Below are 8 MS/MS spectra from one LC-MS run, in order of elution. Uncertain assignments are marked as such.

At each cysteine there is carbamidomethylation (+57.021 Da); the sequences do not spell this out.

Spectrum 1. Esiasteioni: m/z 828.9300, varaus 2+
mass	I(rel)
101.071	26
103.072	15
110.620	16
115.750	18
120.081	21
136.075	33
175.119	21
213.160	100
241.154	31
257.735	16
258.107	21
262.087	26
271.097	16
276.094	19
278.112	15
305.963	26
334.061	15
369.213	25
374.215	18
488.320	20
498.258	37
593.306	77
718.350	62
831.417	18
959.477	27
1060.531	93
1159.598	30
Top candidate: (+26)-TLQEVTQLSQEAQR (0.85) / none of these (0.15)
Modified residues: an acetaldehyde adduct on the N-terminus | Calculated mass: 1655.8479 Da | Error: -1.5 ppm | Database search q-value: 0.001 | Measured neutral mass: 1655.845 Da | Order taken from the database: T1-L2, S9-E11, A12-Q13
Assignments: y1 175.119, y3 374.215, y6 718.350, y7 831.417, y8 959.477, y9 1060.531, y10 1159.598, b2 241.154, b3 369.213, b4 498.258, a2 213.160, internal QE 258.107, imm(Q) 101.071

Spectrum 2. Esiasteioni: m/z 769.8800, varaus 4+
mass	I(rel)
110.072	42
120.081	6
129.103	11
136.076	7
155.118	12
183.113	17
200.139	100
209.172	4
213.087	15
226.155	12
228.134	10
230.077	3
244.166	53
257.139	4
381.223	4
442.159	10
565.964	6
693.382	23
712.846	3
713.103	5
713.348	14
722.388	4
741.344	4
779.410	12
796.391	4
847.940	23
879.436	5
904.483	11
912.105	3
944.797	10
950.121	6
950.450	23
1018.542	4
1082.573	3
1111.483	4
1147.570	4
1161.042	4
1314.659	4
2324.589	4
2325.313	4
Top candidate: NLPDNDNEENLIHGDFRLDNIVFHPK at M+1 (0.50) / NLPDNDNEEN(deam)LIHGDFRLDNIVFHPK (0.30) / none of these (0.20)
The 1 Da shift has two readings: isotope or deamidation.
Measured neutral mass: 3075.491 Da (M+1 peak)
Assignments (top candidate): y2 244.166, y3 381.223, y11++ 693.382, y13++ 779.410, y14++ 847.940, y15++ 904.483, y18++ 1082.573, y22+++ 879.436, y24+++ 950.121, y24++++ 712.846, b2 228.134, b19+++ 741.344, b24+++ 944.797, y1-H2O 129.103, y2-H2O 226.155, a2 200.139, internal PD 213.087, internal DN 230.077, internal PDND 442.159, imm(H) 110.072, imm(F) 120.081, y24++++ iso1 713.103, y24++++ iso2 713.348, y24+++ iso1 950.450

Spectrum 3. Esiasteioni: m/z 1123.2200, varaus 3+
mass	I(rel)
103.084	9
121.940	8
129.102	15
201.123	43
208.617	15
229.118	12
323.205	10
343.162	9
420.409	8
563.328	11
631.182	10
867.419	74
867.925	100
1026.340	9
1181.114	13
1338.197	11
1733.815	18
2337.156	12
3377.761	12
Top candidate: DLNSDM(ox)DSILASLKLPPKSEVSSDEDIQFR at M+2 (0.60) / none of these (0.40)
Measured neutral mass: 3366.638 Da (M+2 peak)
Assignments: y4 563.328, y15++ 867.419, b2 229.118, b3 343.162, a2 201.123, internal PPK 323.205, y15++ iso1 867.925

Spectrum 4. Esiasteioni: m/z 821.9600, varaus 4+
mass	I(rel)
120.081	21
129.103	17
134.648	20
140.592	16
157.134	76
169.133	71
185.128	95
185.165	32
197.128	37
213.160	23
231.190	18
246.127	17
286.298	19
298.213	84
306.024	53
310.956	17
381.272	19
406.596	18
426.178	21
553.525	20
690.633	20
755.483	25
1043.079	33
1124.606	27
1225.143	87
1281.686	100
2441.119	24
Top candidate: ALLVEPVINSYLLAERDLYLENPEIKIR at M+1 (0.90)
Modified residues: none | Elemental formula: C151H247N37O44 | Calculated mass: 3282.8228 Da | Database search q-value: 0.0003 | Measured neutral mass: 3283.811 Da (M+1 peak) | Order taken from the database: A1-L2, V4-V7, N9-S10, L12-N22, P23-R28
Assignments: y6 755.483, y17++ 1043.079, y18++ 1124.606, y20++ 1225.143, y21++ 1281.686, b2 185.128, b3 298.213, a2 157.134, internal PV-CO 169.133, internal PV 197.128, internal LV 213.160

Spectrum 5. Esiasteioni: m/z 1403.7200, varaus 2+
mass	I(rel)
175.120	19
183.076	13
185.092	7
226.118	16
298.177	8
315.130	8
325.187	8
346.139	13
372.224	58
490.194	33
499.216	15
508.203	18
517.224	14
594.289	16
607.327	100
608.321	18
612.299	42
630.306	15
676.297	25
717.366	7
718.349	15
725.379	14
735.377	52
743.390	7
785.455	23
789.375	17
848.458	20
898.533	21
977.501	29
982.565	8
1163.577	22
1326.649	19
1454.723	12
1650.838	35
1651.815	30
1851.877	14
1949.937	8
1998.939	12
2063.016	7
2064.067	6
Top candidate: GAADTTIILSDEDFMEVVLGKLDPQK at M+1 (0.90)
Modified residues: none | Elemental formula: C123H201N29O43S | Calculated mass: 2804.4154 Da | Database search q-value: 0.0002 | Measured neutral mass: 2805.425 Da (M+1 peak) | Order taken from the database: G1-D4, S10-V18, G20-D23, P24-K26
Assignments: y3 372.224, y7 785.455, y8 898.533, y17 1949.937, y18 2063.016, b4 315.130, b6 517.224, b7 630.306, b8 743.390, b6-H2O 499.216, b7-H2O 612.299, b8-H2O 725.379

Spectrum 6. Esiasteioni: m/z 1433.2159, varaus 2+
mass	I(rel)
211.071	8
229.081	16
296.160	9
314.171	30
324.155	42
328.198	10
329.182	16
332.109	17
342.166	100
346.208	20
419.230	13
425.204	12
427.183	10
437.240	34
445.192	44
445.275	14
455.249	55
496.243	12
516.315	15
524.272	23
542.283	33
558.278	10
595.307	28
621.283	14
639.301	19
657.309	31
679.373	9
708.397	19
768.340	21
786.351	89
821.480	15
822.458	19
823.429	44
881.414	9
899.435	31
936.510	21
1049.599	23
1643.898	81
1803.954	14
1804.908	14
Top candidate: (ac)-EGILSDEIYCPPETAVLLGSYAVQAK (0.90)
Modified residues: acetylation on the N-terminus | Elemental formula: C128H201N29O43S | Calculated mass: 2864.4154 Da | Error: +0.7 ppm | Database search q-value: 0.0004 | Measured neutral mass: 2864.417 Da | Order taken from the database: E1-G2, Y9-C10, P11-V16, G19-S20, Q24-K26
Assignments: y3 346.208, y4 445.275, y5 516.315, y6 679.373, y8 823.429, y9 936.510, y10 1049.599, y16 1643.898, y16++ 822.458, b2 229.081, b3 342.166, b4 455.249, b5 542.283, b6 657.309, b7 786.351, b8 899.435, y3-H2O 328.198, y3-NH3 329.182, b2-H2O 211.071, b3-H2O 324.155, b4-H2O 437.240, b5-H2O 524.272, b6-H2O 639.301, b7-H2O 768.340, a3 314.171, internal SDE 332.109, internal PPET 425.204, internal LSDE 445.192, internal PPETA 496.243, internal PPETAV 595.307

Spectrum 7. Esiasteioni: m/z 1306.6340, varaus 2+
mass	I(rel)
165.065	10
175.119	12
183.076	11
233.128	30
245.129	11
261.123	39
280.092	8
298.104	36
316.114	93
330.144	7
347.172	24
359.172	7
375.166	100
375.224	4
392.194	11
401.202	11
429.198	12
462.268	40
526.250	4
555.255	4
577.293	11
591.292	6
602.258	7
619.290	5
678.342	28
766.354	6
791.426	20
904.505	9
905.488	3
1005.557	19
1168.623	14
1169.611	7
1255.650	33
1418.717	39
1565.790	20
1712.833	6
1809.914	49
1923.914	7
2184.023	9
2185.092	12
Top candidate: (ac)-ASDIPYNPFFYSYTLLTDSSIR (0.85) / none of these (0.15)
Modified residues: acetylation on the N-terminus | Elemental formula: C122H174N26O38 | Calculated mass: 2611.2482 Da | Error: +2.0 ppm | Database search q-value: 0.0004 | Measured neutral mass: 2611.253 Da | Order taken from the database: A1-D3, Y6-N7, P8-F9, S19-I21
Assignments: y1 175.119, y4 462.268, y5 577.293, y6 678.342, y7 791.426, y8 904.505, y9 1005.557, y10 1168.623, y11 1255.650, y12 1418.717, y13 1565.790, y15 1809.914, b3 316.114, b4 429.198, b5 526.250, b2-H2O 183.076, b3-H2O 298.104, a4 401.202, internal PY-CO 233.128, internal PF 245.129, internal PY 261.123, internal NPF 359.172, internal PYN 375.166, internal PFF 392.194, internal PYNPF 619.290, internal PYNPFF 766.354

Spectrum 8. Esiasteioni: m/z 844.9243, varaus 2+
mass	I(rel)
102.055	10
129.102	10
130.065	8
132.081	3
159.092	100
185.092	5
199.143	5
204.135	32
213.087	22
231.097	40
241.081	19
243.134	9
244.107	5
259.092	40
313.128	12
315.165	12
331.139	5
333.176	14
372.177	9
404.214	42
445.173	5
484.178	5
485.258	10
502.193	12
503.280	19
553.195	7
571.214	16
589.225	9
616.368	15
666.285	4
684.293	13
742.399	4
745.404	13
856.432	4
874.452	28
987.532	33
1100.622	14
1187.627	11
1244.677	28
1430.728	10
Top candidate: (ac)-SEWGSLLEELVAEGK (0.85) / none of these (0.15)
Modified residues: acetylation on the N-terminus | Elemental formula: C75H117N17O27 | Calculated mass: 1687.8305 Da | Error: +2.1 ppm | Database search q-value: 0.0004 | Measured neutral mass: 1687.834 Da | Order taken from the database: S1-E2, G14-K15
Assignments: y2 204.135, y3 333.176, y4 404.214, y5 503.280, y6 616.368, y7 745.404, y8 874.452, y9 987.532, y10 1100.622, y12 1244.677, b2 259.092, b3 445.173, b4 502.193, b5 589.225, y1-H2O 129.102, y3-H2O 315.165, y8-H2O 856.432, b2-H2O 241.081, b4-H2O 484.178, b5-H2O 571.214, b6-H2O 684.293, a1 102.055, a2 231.097, internal LE 243.134, internal WG 244.107, internal WGS-H2O 313.128, internal WGS 331.139, internal LEE 372.177, internal LLEE 485.258, imm(W) 159.092

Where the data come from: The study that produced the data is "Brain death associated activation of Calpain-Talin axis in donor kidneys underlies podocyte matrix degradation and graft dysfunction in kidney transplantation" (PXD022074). In terms of species, the sample is from Homo sapiens. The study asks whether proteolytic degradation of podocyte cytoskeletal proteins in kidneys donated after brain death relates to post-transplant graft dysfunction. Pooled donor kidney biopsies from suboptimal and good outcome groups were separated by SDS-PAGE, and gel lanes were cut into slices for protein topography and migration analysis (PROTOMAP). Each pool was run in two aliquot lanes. Sample conditions: run type: fraction series; material: kidney cortex biopsy, pooled; fraction: gel slice 09. The digesting enzyme was trypsin. Instrument for these spectra: Q Exactive HF.